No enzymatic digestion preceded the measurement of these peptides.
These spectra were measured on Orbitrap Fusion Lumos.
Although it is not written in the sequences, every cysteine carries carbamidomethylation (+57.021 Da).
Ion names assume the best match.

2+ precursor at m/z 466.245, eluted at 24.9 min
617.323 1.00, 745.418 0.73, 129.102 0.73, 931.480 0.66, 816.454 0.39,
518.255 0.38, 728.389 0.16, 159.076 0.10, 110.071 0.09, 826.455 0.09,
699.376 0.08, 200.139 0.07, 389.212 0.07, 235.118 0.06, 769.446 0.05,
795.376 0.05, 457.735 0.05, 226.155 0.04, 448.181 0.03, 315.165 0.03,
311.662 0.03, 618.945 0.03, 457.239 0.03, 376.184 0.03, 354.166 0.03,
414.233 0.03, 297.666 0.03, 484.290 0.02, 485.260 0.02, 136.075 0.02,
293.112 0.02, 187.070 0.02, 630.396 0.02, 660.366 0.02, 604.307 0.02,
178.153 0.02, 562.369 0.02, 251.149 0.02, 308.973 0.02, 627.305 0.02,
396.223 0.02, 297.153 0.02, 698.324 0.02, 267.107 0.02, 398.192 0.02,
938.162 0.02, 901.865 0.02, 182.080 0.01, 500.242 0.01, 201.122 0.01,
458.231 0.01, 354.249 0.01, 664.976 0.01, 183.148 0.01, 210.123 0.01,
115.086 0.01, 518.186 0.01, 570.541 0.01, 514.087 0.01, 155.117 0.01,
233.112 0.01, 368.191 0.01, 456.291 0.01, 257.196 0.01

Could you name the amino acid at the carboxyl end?
D, aspartate.

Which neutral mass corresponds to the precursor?
Neutral mass: 930.475 Da; formula: (m/z − 1.00728) × 2.

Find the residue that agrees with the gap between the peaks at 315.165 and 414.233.
The two peaks differ by 99.068; this matches valine (V), residue mass 99.068.

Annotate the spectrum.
{"y2 +VD": 233.112, "y3 +R": 389.212, "y4 +E": 518.255, "y5 +V": 617.323, "y6 +K": 745.418, "y7 +A": 816.454, "b2 +DA": 187.070, "b3 +K": 315.165, "b4 +V": 414.233, "b6 +ER": 699.376, "y4-H2O": 500.242, "y6-NH3": 728.389, "b3-H2O": 297.153, "b4-H2O": 396.223, "a2": 159.076, "precursor-H2O²⁺": 457.239, "precursor-NH3²⁺": 457.735, "precursor": 931.480, "internal-AK": 200.139}

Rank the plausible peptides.
DAKVERVD (confident, 99%)

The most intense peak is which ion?
At m/z 617.323: y5, corresponding to the last 5 residues (VERVD), charge 1+.

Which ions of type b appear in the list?
b2, b3, b4 and b6.